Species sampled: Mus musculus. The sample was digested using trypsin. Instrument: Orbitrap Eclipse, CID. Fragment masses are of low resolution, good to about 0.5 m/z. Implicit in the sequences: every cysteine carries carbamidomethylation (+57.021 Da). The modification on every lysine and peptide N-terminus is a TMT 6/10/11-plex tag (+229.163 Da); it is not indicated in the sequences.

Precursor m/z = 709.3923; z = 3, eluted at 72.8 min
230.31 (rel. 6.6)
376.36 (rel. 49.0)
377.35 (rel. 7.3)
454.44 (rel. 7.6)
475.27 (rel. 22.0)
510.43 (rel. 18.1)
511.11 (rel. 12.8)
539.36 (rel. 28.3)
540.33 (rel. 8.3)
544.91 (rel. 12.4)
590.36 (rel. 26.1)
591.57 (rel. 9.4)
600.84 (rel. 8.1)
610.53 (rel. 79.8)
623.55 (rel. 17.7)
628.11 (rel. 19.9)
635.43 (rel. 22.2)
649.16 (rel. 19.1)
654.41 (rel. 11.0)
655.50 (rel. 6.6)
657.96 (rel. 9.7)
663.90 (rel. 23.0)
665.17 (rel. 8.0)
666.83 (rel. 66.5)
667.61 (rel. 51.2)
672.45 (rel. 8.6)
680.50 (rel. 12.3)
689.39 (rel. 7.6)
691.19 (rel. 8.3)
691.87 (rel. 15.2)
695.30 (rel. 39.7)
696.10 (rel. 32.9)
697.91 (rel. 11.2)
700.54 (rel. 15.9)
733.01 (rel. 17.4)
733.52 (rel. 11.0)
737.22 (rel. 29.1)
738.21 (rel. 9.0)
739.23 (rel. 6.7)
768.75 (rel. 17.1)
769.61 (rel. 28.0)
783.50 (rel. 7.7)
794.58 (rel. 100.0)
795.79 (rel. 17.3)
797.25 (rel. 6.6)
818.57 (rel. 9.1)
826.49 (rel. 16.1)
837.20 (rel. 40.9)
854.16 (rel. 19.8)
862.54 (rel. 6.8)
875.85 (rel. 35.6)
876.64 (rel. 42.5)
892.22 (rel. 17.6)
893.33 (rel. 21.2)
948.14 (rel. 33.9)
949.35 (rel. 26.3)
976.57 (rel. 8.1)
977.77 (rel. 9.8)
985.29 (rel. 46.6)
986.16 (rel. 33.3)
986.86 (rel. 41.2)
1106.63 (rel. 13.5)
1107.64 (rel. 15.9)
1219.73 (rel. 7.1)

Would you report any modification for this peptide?
No, none.

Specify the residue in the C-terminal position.
Lysine, written K.

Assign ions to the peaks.
376.36 -> y1+ +K; 475.27 -> y2+ +V; 590.36 -> y3+ +D; 737.22 -> y4+ +F; 794.58 -> y5+ +G; 454.44 -> y6++ +I; 511.11 -> y7++ +I; 1106.63 -> b8+; 610.53 -> b9++ +I; 666.83 -> b10++ +I; 695.30 -> b11++ +G; 826.49 -> b13++ +FD; 875.85 -> b14++ +V; 544.91 -> b8-H2O++; 657.96 -> b10-H2O++; 862.54 -> a6+; 377.35 -> y1+ M+1; 738.21 -> y4+ M+1

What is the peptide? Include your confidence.
* TELESTSEIIGFDVK [firm]

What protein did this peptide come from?
M-phase phosphoprotein 8 (Mphosph8, Q3TYA6), residues 184 to 198.

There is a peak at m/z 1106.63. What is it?
m/z 1106.63 = b8+; the first 8 residues (TELESTSE), charge 1+.

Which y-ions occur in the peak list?
y1, y2, y3, y4, y5, y6 and y7.

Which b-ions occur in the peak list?
b8, b9, b10, b11, b13 and b14.